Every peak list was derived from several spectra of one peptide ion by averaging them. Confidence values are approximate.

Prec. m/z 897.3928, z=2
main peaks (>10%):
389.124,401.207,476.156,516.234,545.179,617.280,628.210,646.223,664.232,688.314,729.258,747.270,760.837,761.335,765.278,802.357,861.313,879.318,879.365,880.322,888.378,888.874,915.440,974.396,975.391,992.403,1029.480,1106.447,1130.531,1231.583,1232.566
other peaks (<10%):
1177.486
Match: SDADSSTTNINATDEPR (prob. 99%)
Calculated mass: 1792.7711 Da
Matched intensity: 92%
Cleavages seen: 12 of 16
Identified fragments:
389.124 → b4+
401.207 → y3+
476.156 → b5+
516.234 → y4+
545.179 → b6-H2O+
617.280 → y5+
646.223 → b7-H2O+
664.232 → b7+
688.314 → y6+
747.270 → b8-H2O+
760.837 → y14++
761.335 → y14++ M+1
765.278 → b8+
802.357 → y7+
861.313 → b9-H2O+
879.318 → b9+
880.322 → b9+ M+1
888.378 → parent-H2O++
888.874 → parent-NH3++
915.440 → y8+
974.396 → b10-H2O+
975.391 → b10-H2O+ M+1
992.403 → b10+
1029.480 → y9+
1106.447 → b11+
1130.531 → y10+
1177.486 → b12+
1231.583 → y11+
1232.566 → y11+ M+1

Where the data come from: Taxon: Zea mays. The peptide ions were fragmented by CID.